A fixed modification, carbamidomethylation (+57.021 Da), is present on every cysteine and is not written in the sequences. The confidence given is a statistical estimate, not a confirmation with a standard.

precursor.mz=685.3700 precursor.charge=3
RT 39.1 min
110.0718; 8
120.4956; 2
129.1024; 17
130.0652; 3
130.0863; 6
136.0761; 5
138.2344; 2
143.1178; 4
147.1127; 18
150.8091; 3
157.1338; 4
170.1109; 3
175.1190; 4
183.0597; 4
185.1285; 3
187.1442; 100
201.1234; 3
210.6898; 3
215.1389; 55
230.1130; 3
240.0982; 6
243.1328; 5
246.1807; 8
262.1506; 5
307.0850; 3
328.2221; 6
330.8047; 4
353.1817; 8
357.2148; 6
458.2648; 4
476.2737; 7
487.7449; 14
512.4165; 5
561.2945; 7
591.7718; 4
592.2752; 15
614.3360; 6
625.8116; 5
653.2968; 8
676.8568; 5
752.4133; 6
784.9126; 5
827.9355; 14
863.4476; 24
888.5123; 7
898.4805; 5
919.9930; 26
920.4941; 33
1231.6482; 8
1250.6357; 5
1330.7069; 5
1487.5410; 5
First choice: TLLASTHVN(+0.98)HNIYITEVK (45%); or TLLASTHVNHN(+0.98)IYITEVK (35%); or TLLASTHVNHNIYITEVK via the M+1 peak (20%)
Protein's organism: Homo sapiens; Neutral mass: 2053.088 Da
Fragment matches for the leading candidate:
  110.0718 imm. H
  129.1024 y_1-H2O
  130.0863 y_1-NH3
  136.0761 imm. Y
  147.1127 y_1
  157.1338 int LA-CO
  185.1285 int LA
  187.1442 a_2
  215.1389 b_2
  246.1807 y_2
  328.2221 b_3
  357.2148 y_3-H2O
  458.2648 y_4-H2O
  476.2737 y_4
  752.4133 y_6
  784.9126 y_13 2+
  920.4941 y_16 2+
  1231.6482 y_10
  1330.7069 y_11

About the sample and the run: Sample origin: Homo sapiens. Proteolysis: trypsin. Fragmentation was carried out by HCD.